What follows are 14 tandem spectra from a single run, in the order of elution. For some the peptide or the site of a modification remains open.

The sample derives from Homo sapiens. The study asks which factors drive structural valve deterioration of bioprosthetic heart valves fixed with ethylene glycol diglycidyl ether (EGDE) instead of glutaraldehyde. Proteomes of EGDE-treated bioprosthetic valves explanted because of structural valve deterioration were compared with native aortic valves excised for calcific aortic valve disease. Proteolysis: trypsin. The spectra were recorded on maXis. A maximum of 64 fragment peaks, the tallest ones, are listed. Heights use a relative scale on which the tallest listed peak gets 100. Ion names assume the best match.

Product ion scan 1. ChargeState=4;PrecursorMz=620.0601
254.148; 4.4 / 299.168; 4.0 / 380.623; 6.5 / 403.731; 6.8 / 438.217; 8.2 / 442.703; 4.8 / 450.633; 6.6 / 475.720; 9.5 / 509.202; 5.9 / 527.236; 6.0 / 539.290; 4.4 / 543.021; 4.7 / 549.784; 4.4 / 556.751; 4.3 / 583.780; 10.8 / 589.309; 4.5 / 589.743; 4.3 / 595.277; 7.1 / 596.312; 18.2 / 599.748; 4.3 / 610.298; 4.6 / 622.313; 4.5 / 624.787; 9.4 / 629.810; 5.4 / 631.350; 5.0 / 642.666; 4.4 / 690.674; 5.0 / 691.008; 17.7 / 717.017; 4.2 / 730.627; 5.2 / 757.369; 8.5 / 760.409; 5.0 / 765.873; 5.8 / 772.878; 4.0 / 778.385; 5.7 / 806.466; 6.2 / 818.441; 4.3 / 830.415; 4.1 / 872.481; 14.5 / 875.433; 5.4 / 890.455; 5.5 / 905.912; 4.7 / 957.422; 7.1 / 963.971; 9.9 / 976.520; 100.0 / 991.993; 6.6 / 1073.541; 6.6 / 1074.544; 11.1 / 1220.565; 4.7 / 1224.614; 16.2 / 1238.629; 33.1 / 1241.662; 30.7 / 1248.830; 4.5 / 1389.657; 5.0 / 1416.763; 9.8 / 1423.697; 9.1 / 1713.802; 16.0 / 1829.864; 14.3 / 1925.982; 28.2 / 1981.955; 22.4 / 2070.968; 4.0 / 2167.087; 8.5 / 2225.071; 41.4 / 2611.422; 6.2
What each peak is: 539.29 = y5 | 596.31 = y6 | 806.47 = y8 | 403.73 = y8++ | 976.52 = y10 | 765.87 = y16++ | 610.30 = y19+++ | 1925.98 = y20 | 642.67 = y20+++ | 991.99 = y21++ | 690.67 = y22+++ | 2167.09 = y23 | 254.15 = b3 | 717.02 = b24+++ | 757.37 = y16-NH3++
What it could be:
#1 GPVGPSGPP[Oxidation]GKDGTSGHP[Oxidation]GPIGPP[Oxidation]GPR: long shot, 30%
Precursor neutral mass: 2476.211 Da

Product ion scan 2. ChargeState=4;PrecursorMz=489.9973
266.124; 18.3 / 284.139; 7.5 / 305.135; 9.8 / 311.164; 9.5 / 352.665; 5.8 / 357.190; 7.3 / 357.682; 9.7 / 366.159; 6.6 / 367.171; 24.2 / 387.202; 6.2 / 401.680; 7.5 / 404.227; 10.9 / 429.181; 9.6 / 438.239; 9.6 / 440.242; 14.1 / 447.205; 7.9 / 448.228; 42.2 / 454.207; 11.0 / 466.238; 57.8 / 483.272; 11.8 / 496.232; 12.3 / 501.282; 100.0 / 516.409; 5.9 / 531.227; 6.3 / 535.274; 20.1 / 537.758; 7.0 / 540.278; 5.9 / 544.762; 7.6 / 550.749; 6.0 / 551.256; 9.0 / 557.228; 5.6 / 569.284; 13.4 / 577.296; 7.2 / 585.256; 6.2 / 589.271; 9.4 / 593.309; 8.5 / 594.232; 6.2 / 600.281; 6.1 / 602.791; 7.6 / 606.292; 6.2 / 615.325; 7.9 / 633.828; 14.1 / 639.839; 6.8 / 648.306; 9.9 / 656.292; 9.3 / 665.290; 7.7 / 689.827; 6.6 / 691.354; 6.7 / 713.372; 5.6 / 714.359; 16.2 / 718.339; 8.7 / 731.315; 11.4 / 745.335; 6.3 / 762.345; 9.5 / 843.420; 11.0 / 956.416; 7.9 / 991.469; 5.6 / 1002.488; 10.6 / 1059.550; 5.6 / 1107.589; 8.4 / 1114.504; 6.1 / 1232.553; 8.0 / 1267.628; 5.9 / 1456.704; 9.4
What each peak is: 404.23 = y3 | 501.28 = y4 | 713.37 = y6 | 357.19 = y6++ | 535.27 = y10++ | 266.12 = b2 | 367.17 = b3 | 466.24 = b4 | 691.35 = b6 | 1002.49 = b10 | 1456.70 = b14 | 387.20 = y3-NH3 | 483.27 = y4-H2O | 448.23 = b4-H2O | 284.14 = int. PW
What it could be:
#1 HQTVPQNT[Dehydrated]GGKNPDPWAK: very likely, 85%
Share of listed intensity explained: 45%; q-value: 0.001; Precursor neutral mass: 1955.960 Da

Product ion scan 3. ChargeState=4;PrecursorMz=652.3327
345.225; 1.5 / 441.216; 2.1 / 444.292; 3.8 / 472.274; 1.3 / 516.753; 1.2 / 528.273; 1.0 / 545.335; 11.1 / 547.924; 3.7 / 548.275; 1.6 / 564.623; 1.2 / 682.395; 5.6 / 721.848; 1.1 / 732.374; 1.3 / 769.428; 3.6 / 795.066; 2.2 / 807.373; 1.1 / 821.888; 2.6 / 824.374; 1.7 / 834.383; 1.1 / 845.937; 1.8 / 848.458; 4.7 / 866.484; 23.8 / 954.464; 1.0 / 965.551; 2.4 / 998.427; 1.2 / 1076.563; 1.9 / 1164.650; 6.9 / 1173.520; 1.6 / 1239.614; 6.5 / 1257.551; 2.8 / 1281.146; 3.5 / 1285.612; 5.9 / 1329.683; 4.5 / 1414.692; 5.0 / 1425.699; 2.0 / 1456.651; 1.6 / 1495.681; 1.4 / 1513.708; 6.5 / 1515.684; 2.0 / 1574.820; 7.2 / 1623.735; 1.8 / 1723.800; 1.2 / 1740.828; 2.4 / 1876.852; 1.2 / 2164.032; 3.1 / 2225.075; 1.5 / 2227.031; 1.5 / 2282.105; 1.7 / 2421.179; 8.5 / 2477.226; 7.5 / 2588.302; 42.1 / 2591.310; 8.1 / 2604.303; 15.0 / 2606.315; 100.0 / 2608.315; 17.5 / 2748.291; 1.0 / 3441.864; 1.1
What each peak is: 345.23 = y3 | 444.29 = y4 | 545.34 = y5 | 682.40 = y6 | 769.43 = y7 | 866.48 = y8 | 965.55 = y9 | 1164.65 = y11 | 472.27 = y13+++ | 1574.82 = y14 | 2282.11 = y19 | 1239.61 = y21++ | 516.75 = b8++ | 721.85 = b11++ | 1513.71 = b12 | 547.92 = b13+++ | 1740.83 = b14 | 848.46 = y8-H2O | 1495.68 = b12-H2O | 1623.74 = b13-H2O | 1723.80 = b14-NH3 | 954.46 = b16-NH3++ | 2606.32 = precursor
What it could be:
#1 KPVDEYK[Carbamidomethyl]DC[Carbamidomethyl]HLAQVPSHTVVAR: long shot, 20%
#2 KPVDE[Carbamidomethyl]YKDC[Carbamidomethyl]HLAQVPSHTVVAR: long shot, 10%
#3 KPVDEYKD[Carbamidomethyl]C[Carbamidomethyl]HLAQVPSHTVVAR: long shot, 10%
#4 KPVD[Carbamidomethyl]EYKDC[Carbamidomethyl]HLAQVPSHTVVAR: long shot, 10%
Precursor neutral mass: 2605.302 Da

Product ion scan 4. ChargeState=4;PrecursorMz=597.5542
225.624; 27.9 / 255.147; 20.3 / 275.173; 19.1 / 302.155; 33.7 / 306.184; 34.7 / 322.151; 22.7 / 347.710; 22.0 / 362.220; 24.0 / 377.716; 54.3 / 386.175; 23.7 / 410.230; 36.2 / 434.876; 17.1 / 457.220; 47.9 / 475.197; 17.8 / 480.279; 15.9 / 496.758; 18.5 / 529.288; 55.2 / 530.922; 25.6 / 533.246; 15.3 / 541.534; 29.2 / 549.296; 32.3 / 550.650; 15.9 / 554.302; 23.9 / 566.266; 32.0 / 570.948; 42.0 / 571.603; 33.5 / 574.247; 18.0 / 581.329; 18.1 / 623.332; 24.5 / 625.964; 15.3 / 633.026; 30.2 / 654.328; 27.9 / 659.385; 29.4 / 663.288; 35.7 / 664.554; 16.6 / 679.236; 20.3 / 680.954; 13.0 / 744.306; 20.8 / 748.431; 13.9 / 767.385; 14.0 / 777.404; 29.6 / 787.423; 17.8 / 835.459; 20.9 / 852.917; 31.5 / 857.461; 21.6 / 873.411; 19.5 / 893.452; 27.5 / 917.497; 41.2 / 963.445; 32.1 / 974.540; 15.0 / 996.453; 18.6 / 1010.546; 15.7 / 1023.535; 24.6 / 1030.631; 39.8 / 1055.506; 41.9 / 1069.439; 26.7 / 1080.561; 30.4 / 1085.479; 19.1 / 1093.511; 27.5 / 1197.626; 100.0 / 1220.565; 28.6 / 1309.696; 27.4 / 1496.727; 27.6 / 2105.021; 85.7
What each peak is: 306.18 = y5++ | 748.43 = y6 | 835.46 = y7 | 1023.54 = y9 | 1080.56 = y10 | 570.95 = y15+++ | 654.33 = b11++
What it could be:
#1 PLAFTFSHDYKGSTSHHLVSR: likely, 70%
Precursor neutral mass: 2386.188 Da

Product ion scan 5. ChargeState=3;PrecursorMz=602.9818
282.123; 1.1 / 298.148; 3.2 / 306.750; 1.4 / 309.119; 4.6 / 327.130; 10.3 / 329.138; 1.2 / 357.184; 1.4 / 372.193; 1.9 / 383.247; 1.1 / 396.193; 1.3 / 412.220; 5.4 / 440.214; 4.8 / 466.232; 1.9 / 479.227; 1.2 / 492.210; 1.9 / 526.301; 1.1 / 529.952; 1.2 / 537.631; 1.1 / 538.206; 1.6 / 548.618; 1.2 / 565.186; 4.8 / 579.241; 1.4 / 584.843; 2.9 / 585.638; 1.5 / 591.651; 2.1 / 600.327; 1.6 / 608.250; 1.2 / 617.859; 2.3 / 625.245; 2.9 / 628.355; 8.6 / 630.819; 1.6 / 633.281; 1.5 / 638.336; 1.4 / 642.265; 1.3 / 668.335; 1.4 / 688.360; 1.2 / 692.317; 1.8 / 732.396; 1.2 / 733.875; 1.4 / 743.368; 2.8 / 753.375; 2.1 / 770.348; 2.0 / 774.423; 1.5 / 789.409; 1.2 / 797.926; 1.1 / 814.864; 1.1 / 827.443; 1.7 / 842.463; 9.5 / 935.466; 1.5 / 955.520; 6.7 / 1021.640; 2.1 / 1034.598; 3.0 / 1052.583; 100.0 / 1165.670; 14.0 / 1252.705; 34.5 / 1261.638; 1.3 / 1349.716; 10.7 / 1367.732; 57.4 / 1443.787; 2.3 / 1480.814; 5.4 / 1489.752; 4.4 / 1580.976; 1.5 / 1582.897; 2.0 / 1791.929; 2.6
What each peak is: 628.36 = y5 | 743.37 = y6 | 372.19 = y6++ | 842.46 = y7 | 955.52 = y8 | 1052.58 = y9 | 1165.67 = y10 | 1252.71 = y11 | 1367.73 = y12 | 1480.81 = y13 | 797.93 = y14++ | 327.13 = b3 | 440.21 = b4 | 642.27 = b6 | 617.86 = y11-H2O++ | 1349.72 = y12-H2O | 732.40 = y13-NH3++ | 789.41 = y14-NH3++ | 309.12 = b3-H2O | 538.21 = b5-NH3 | 625.25 = b6-NH3 | 412.22 = a4
What it could be:
#1 [Glu->pyro-Glu]-ETNLDSLPLVDTHSKR: likely, 65%
Precursor neutral mass: 1805.924 Da

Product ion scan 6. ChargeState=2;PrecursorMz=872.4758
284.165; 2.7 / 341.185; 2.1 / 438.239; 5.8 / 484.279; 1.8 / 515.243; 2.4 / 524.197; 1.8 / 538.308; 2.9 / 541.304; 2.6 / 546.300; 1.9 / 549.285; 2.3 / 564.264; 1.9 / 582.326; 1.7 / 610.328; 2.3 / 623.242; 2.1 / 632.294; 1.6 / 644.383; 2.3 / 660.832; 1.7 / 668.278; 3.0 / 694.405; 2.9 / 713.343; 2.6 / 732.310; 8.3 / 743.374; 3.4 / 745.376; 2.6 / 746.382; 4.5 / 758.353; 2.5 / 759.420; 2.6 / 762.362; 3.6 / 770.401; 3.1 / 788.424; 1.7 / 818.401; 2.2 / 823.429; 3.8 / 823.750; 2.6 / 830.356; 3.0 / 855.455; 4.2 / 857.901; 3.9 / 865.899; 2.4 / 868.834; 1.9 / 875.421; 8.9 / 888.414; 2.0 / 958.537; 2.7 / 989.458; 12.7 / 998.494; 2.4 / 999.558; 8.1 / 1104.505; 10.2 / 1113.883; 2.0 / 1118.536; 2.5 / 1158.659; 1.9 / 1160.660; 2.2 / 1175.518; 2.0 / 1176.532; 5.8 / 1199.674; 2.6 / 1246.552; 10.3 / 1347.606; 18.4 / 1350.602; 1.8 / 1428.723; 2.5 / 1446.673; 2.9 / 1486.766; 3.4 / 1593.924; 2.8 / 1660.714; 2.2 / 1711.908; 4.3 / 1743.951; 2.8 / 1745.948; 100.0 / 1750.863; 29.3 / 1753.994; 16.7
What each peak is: none
What it could be: not identified
Precursor neutral mass: 1742.937 Da

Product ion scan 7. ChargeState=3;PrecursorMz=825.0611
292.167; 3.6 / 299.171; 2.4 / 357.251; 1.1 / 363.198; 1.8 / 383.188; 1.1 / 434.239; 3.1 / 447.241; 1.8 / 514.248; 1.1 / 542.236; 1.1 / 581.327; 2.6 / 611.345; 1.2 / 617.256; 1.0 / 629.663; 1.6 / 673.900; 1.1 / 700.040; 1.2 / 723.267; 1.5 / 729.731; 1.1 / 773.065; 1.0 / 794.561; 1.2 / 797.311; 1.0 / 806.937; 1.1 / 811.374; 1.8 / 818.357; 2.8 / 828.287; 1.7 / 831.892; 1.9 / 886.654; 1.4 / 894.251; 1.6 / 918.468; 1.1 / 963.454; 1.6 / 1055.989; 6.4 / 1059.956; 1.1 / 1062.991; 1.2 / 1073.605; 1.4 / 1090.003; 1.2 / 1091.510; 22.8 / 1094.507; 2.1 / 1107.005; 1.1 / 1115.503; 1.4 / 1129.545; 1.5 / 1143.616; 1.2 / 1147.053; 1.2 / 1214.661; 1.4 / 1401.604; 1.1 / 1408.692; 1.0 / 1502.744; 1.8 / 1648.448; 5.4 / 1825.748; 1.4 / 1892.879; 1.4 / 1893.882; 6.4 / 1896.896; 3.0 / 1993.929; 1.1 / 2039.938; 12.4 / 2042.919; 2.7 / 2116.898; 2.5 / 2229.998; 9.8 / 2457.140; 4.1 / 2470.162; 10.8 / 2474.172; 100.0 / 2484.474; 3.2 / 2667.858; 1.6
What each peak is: 357.25 = y3 | 1143.62 = y10 | 1214.66 = y11 | 1502.74 = y13 | 831.89 = y14++ | 1892.88 = y16 | 2039.94 = y17 | 1055.99 = y18++ | 1091.51 = y19++ | 292.17 = b2 | 363.20 = b3 | 434.24 = b4 | 1401.60 = b12 | 2116.90 = b18 | 2230.00 = b19 | 1115.50 = b19++ | 1147.05 = y20-NH3++ | 1107.01 = b19-NH3++
What it could be:
#1 YKAAFTEC[Carbamidomethyl]C[Carbamidomethyl]QAADK[Carbamidomethyl]AAC[Carbamidomethyl]LLPK: toss-up, 50%
#2 YKAAFTEC[Carbamidomethyl]C[Carbamidomethyl]QAAD[Carbamidomethyl]KAAC[Carbamidomethyl]LLPK: long shot, 25%
Precursor neutral mass: 2472.161 Da

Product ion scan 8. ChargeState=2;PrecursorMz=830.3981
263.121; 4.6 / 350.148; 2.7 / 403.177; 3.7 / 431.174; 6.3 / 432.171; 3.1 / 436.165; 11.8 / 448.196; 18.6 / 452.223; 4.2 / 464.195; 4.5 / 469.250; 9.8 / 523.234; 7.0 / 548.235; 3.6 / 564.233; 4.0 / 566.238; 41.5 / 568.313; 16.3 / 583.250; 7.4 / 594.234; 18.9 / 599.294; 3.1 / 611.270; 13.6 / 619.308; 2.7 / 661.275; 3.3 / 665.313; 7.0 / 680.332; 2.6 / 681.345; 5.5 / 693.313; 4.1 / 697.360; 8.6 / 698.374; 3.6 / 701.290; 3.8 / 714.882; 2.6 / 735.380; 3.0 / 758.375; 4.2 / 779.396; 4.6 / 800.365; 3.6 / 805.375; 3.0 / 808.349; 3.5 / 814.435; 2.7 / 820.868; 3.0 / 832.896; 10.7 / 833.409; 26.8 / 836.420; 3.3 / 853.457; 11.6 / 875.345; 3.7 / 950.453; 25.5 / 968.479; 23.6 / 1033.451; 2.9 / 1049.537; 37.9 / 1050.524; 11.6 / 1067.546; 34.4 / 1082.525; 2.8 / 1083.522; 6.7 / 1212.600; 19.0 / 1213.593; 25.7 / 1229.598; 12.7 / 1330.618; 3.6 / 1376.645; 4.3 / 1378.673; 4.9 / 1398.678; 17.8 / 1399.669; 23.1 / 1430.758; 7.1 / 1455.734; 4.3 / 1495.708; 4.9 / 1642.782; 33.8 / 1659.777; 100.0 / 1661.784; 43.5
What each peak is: none
What it could be: unidentified
Precursor neutral mass: 1658.782 Da

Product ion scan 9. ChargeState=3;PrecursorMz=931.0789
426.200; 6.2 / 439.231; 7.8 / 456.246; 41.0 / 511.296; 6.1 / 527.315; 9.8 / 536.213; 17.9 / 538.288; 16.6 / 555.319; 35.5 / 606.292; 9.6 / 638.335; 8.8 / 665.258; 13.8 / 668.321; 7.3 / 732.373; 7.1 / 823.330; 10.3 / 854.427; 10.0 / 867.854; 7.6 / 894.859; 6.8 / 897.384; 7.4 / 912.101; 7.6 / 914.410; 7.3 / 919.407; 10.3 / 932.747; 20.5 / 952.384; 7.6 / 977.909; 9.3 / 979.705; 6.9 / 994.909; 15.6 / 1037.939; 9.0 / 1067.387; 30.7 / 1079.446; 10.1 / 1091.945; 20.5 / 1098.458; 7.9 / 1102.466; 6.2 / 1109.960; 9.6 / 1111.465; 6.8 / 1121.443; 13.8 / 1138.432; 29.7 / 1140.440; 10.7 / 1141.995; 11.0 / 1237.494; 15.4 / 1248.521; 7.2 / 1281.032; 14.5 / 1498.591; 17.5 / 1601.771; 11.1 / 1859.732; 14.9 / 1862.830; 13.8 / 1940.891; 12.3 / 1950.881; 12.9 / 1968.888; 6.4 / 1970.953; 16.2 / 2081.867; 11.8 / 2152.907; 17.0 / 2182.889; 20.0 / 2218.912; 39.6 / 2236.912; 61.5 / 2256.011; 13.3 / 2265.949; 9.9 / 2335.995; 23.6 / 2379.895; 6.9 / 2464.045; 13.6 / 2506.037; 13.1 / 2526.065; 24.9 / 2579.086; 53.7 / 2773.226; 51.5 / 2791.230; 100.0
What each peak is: 536.21 = y4 | 665.26 = y5 | 823.33 = y7 | 952.38 = y8 | 1067.39 = y9 | 1138.43 = y10 | 1237.49 = y11 | 1498.59 = y13 | 894.86 = y14++ | 1859.73 = y15 | 2236.91 = y18 | 2336.00 = y19 | 2579.09 = y21 | 456.25 = b4 | 555.32 = b5 | 1968.89 = b16 | 2256.01 = b19 | 994.91 = y16-H2O++ | 2218.91 = y18-H2O | 1109.96 = y18-H2O++ | 1281.03 = y21-H2O++ | 538.29 = b5-NH3 | 638.34 = b10-H2O++ | 854.43 = b14-NH3++ | 1950.88 = b16-H2O | 527.32 = a5 | 2791.23 = precursor
What it could be:
#1 LVNEVTEFAK[Hex]TC[Carbamidomethyl]VADESAENC[Carbamidomethyl]DK: very likely, 85%
Share of listed intensity explained: 59%; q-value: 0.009; Precursor neutral mass: 2790.215 Da

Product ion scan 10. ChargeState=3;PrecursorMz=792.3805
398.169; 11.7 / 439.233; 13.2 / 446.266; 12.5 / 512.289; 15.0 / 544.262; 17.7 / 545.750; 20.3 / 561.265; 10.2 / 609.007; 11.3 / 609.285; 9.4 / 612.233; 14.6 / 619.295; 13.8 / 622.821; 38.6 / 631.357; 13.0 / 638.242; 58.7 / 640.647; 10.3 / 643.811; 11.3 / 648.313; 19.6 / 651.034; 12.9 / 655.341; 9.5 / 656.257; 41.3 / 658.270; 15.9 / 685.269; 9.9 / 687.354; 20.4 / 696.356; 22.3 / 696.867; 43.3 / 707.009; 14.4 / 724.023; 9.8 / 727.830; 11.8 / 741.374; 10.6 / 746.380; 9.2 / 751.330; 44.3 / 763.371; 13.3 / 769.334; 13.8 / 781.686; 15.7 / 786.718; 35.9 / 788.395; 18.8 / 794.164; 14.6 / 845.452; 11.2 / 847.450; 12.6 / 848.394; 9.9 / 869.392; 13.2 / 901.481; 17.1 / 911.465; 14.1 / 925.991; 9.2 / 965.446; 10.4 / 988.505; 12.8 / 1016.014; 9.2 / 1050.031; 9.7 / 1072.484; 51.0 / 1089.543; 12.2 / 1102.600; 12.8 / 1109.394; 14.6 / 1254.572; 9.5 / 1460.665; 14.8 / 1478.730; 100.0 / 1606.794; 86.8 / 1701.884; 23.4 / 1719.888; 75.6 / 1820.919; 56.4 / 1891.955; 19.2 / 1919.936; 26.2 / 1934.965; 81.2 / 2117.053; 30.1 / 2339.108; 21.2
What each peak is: 446.27 = y4 | 631.36 = y6 | 746.38 = y7 | 845.45 = y8 | 622.82 = y11++ | 696.36 = y12++ | 1478.73 = y13 | 1606.79 = y14 | 1719.89 = y15 | 1820.92 = y16 | 1934.97 = y17 | 656.26 = b6 | 769.33 = b7 | 965.45 = b17++ | 687.35 = y12-H2O++ | 1701.88 = y15-H2O | 2117.05 = y19-H2O | 638.24 = b6-H2O | 751.33 = b7-H2O | 786.72 = precursor-NH3+++
What it could be:
#1 [Glu->pyro-Glu]-EEAENTLQSFRQDVDNASLAR: likely, 75%
Precursor neutral mass: 2374.120 Da

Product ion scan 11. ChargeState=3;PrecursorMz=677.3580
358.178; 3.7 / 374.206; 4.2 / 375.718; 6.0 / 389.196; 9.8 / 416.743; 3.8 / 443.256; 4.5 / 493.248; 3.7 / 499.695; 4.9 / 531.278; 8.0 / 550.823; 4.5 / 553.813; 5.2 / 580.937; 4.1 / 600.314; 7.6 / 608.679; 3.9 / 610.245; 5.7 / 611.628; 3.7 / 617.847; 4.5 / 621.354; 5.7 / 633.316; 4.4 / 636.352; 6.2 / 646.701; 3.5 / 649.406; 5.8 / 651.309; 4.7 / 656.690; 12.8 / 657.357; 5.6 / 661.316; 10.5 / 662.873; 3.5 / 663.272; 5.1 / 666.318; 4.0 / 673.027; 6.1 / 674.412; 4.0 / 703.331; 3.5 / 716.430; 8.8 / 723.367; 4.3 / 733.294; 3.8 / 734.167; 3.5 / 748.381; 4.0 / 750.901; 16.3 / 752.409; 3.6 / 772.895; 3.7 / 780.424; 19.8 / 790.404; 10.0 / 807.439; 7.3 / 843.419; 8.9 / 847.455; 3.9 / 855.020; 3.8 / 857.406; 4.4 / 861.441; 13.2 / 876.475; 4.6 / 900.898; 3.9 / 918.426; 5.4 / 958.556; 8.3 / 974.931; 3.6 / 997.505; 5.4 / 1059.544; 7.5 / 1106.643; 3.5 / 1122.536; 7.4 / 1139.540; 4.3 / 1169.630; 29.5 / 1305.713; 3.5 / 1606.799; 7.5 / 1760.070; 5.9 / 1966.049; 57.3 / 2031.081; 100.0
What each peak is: 780.42 = y6 | 1169.63 = y10 | 750.90 = y13++ | 807.44 = y14++ | 661.32 = b6 | 861.44 = b8 | 1122.54 = b11 | 716.43 = y6-CH4SO | 843.42 = b8-H2O | 633.32 = a6 | 358.18 = int. PM[Oxidation]I
What it could be:
#1 [Glu->pyro-Glu]-EPAHLMSLFGGKPM[Oxidation]IIYK: long shot, 25%
#2 [Glu->pyro-Glu]-EPAHLMSLFGGKP[Oxidation]MIIYK: long shot, 10%
Precursor neutral mass: 2029.052 Da

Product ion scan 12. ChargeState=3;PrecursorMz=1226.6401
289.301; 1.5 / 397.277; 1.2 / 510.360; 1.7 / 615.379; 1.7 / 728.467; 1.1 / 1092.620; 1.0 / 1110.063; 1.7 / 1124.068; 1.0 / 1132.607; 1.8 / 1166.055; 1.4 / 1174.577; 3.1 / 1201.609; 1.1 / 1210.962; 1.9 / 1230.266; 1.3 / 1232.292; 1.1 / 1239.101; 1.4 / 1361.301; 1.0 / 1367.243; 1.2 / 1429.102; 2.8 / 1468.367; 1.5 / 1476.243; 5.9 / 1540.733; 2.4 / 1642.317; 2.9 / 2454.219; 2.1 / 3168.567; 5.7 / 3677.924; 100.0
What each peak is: 1110.06 = y18++ | 3168.57 = y26 | 397.28 = b4 | 510.36 = b5 | 728.47 = b7 | 1132.61 = y10-NH3 | 1540.73 = y25-NH3++
What it could be:
#1 ALVLIAFAQYLQQC[Carbamidomethyl]PFEDH[Carbamidomethyl]VKLVNEVTEFAK: long shot, 10%
#2 ALVLIAFAQYLQQC[Carbamidomethyl]PFEDHVK[Carbamidomethyl]LVNEVTEFAK: long shot, 10%
#3 ALVLIAFAQYLQQC[Carbamidomethyl]PFEDHVKLVNEVTE[Carbamidomethyl]FAK: long shot, 5%
#4 ALVLIAFAQYLQQC[Carbamidomethyl]PFEDHVKLVNE[Carbamidomethyl]VTEFAK: long shot, 5%
Precursor neutral mass: 3676.898 Da

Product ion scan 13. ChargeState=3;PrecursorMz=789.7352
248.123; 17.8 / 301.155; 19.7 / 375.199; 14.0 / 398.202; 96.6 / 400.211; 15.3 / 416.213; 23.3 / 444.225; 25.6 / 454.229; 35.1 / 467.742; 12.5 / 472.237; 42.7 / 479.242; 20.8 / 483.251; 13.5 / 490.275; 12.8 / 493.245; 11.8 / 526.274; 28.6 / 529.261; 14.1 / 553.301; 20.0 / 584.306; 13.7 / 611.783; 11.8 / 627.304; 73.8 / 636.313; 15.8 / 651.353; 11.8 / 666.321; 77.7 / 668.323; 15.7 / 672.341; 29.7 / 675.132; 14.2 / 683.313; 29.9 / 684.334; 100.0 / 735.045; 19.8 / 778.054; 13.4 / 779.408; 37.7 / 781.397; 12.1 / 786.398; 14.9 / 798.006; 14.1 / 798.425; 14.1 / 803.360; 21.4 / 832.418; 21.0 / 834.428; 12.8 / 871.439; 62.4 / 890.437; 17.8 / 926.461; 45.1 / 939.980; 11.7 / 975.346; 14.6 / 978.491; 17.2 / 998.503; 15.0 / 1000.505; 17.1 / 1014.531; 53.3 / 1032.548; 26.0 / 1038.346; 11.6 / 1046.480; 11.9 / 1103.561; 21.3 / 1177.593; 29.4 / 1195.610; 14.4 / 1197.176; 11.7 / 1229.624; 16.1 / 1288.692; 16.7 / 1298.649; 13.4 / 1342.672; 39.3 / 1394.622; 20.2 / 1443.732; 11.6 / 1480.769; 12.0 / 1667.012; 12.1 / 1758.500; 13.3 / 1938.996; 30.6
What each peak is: none
What it could be: no reliable match
Precursor neutral mass: 2366.184 Da

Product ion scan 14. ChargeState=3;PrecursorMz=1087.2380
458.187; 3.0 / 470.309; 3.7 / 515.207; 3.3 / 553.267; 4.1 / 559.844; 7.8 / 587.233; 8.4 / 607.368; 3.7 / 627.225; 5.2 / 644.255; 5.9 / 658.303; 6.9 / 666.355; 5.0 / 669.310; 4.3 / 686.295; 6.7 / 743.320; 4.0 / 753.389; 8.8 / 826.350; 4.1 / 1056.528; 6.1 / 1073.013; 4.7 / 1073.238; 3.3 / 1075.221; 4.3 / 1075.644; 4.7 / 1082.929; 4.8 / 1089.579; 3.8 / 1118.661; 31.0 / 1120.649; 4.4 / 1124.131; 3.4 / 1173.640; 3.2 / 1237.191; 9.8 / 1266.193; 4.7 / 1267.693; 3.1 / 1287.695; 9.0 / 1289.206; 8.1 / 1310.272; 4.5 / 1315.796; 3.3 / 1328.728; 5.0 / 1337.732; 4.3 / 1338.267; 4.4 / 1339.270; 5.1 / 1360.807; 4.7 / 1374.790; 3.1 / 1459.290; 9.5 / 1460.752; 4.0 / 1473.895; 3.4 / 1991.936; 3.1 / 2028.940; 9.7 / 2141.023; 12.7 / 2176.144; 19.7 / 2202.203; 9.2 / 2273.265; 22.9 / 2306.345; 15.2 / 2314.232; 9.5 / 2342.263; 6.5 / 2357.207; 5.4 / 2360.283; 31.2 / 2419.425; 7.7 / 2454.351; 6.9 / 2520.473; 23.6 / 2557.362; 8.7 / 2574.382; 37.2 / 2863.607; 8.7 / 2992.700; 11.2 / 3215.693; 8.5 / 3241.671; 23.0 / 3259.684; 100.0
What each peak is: 458.19 = b4 | 587.23 = b5 | 686.30 = b6 | 743.32 = b7 | 658.30 = a6
What it could be:
#1 VQDDEVGDGTTSVTVLAAELLREAESLIAKK isolated at M+2: toss-up, 60%
Precursor neutral mass: 3258.692 Da (M+2 peak)